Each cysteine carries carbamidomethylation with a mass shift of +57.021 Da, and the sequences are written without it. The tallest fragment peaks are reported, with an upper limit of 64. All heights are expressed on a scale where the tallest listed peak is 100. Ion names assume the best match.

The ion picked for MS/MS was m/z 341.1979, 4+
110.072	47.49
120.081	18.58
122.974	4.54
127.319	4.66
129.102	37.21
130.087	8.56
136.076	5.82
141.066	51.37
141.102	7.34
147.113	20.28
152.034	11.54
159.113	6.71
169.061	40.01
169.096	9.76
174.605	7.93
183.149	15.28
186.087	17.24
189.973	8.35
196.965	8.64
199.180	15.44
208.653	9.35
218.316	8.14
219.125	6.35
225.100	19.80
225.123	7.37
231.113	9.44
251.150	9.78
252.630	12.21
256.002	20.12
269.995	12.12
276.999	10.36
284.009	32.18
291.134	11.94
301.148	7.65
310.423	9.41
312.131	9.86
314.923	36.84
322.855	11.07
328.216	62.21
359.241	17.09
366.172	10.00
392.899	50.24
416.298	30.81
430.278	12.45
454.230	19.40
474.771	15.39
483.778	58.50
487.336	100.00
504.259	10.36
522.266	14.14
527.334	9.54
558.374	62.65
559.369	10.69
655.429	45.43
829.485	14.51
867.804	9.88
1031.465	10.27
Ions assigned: y1 +K at 147.113 | y3 +LR at 416.298 | y3(2+) at 208.653 | y4 +A at 487.336 | y5 +A at 558.374 | y6 +P at 655.429 | y6(2+) at 328.216 | y8 +SS at 829.485 | y9(2+) +H at 483.778 | y9(3+) at 322.855 | y11(3+) +PL at 392.899 | b2 +AN at 186.087 | y1-18 at 129.102 | y1-17 at 130.087 | y9-18(2+) at 474.771 | b2-17 at 169.061 | PA-28 internal at 141.102 | PA internal at 169.096 | HS internal at 225.100 | LH internal at 251.150 | HSS internal at 312.131 | PLHSS internal at 522.266 | imm. H at 110.072
Best candidate: ANPLHSSPAALRK
Est. probability: 0.99
Mods: none
Molecular formula: C59H100N20O17
Calculated mass: 1360.7575 Da
Precursor error: +3.6 ppm
Cleavages seen: 8 of 12
Protein's organism: Homo sapiens
Neutral mass: 1360.762 Da
Residues whose order the peaks leave open: A1-N2, P3-L4, L11-R12

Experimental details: The sample material stems from Homo sapiens. Protein cleavage by trypsin. These are HCD spectra.